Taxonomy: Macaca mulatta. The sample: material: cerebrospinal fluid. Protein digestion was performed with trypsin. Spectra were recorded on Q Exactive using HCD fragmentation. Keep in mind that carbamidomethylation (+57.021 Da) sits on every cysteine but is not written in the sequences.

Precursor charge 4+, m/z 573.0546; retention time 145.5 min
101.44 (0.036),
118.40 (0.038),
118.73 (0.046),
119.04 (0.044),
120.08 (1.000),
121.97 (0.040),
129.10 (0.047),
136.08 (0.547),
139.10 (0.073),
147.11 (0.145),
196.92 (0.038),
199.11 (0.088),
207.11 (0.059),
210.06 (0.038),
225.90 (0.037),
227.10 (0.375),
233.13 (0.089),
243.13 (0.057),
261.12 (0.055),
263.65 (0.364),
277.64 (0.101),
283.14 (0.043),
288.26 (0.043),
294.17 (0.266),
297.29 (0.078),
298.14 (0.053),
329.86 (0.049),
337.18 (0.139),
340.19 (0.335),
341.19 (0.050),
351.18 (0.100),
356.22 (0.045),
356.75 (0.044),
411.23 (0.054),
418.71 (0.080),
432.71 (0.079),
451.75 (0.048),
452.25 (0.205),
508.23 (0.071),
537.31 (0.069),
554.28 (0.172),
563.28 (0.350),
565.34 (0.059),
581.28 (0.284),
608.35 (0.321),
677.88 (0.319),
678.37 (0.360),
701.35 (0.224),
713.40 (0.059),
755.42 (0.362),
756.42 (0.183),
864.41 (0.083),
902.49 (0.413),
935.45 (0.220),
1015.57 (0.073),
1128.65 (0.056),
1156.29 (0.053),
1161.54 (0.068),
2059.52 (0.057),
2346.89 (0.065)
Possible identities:
  RHPYFYAPELLFFAARYK: 99%
PTMs: none
Chemical formula: C114H157N27O24
Calculated monoisotopic mass: 2288.1895 Da
Explained intensity: 75%
Bond coverage: 12 of 17
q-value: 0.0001
Precursor neutral mass: 2288.189 Da
Residues whose order the peaks leave open: R1-H2, P3-Y4, P8-E9, A15-Y17
What each peak is: 120.08 -> imm(F), 129.10 -> y1-H2O, 136.08 -> imm(Y), 147.11 -> y1, 199.11 -> internal-PE-CO, 227.10 -> internal-PE, 233.13 -> internal-PY-CO, 243.13 -> internal-EL, 261.12 -> internal-PY, 277.64 -> b4 2+, 294.17 -> b2, 340.19 -> internal-PEL, 351.18 -> b5 2+, 411.23 -> internal-APEL, 432.71 -> b6 2+, 451.75 -> y7 2+, 452.25 -> y11 3+, 537.31 -> y4, 554.28 -> b4, 581.28 -> b9 2+, 608.35 -> y5, 677.88 -> y11 2+, 678.37 -> y11 2+ iso1, 701.35 -> b5, 713.40 -> y12 2+, 755.42 -> y6, 864.41 -> b6, 902.49 -> y7, 935.45 -> b7, 1015.57 -> y8, 1128.65 -> y9, 1161.54 -> b9